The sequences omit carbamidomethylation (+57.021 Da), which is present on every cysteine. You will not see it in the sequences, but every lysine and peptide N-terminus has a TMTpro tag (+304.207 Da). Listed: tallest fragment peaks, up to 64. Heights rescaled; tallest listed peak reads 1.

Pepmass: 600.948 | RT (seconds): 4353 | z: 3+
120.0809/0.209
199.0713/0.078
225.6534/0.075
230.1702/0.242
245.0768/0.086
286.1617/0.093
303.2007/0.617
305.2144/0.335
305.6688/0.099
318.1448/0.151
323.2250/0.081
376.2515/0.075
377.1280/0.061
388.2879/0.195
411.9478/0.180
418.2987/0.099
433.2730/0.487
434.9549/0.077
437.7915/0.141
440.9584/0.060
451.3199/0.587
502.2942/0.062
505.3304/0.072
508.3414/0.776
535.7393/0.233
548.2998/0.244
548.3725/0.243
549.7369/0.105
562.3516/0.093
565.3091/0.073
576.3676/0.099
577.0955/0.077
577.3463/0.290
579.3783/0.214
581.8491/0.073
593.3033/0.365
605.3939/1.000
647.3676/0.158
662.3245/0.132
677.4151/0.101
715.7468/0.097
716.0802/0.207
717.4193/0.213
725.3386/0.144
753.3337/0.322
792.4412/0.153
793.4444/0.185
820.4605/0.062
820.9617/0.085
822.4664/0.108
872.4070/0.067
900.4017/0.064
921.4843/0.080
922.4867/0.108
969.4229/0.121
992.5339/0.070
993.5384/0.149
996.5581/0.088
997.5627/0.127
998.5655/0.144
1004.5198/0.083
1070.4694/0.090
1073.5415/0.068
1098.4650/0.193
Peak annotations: 451.32 y1 +K, 508.34 y2 +G, 605.39 y3 +P, 303.20 y3++, 433.27 b1 +Q, 593.30 b2 +C, 753.33 b3 +C, 900.40 b4 +F, 969.42 b5-H3PO4, 1098.47 b6-H3PO4, 565.31 a2, 725.34 a3, 872.41 a4, 120.08 F immonium, 305.21 cleaved tag
Peptide: QCCFS(+79.97)EPGK
ID confidence: 0.99
PTMs: phosphorylation on S5; Formula: C61[13C]14H120N15[15N]4O25PS2; Monoisotopic mass: 1799.8233 Da; Matched intensity: 47%; Residues the ladder does not order: S5-E6
Likely co-fragmented peptide: ISATDEAQVQK (3+), giving 505.33 b2, 576.37 b3, 579.38 y2, 677.42 b4, 792.44 b5, 921.48 b6

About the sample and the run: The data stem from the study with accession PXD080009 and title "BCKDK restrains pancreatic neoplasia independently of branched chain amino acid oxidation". Sampled organism(s): Mus musculus. Sample conditions: material: pancreas tissue; extract: phosphopeptide enrichment (Fe-NTA). The sample was digested using trypsin. How were the spectra acquired? On Orbitrap Fusion Lumos, using HCD.